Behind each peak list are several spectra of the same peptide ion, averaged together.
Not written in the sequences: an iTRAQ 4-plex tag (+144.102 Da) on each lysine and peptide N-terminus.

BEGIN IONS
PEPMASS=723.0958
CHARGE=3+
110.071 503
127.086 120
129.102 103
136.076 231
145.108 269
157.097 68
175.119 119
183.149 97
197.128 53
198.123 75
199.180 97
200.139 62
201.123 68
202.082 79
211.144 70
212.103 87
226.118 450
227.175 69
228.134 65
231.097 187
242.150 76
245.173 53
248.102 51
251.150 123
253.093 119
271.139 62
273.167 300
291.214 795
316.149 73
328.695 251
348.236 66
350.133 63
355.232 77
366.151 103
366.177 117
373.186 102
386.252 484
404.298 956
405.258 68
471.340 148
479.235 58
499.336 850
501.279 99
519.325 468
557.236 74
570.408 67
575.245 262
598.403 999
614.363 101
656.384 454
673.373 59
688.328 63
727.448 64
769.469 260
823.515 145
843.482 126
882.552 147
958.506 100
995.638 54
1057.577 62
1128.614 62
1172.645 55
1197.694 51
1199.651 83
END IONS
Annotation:
imm. H 110.071
intact tag 145.108
VP internal 197.128
PQ-28 internal 198.123
LI-28 internal 199.180
PQ internal 226.118
LI internal 227.175
a1 245.173
LH internal 251.150
HD internal 253.093
b1 273.167
y1 291.214
SDI internal 316.149
y4^2+ 328.695
FSD internal 350.133
LHD internal 366.177
PQF internal 373.186
b2 386.252
y2 404.298
a3 471.340
b3 499.336
y3 519.325
a4 570.408
PQFSD internal 575.245
b4 598.403
y4 656.384
PQFSDI internal 688.328
y5 769.469
b6 823.515
y6 882.552
y7 995.638
b9 1172.645
y9 1197.694
First choice: QLIVPQFSDIILHDLK
Certainty: very high
Lower-ranked matches: none found
Mods: only the fixed ones
Formula: C96[13C]6H167N23[15N]2O26
Theoretical neutral mass: 2166.2656 Da
Intensity explained: 77%
Bonds covered: 13 of 15

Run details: organism=Plasmodium falciparum. Fragmentation mode: HCD.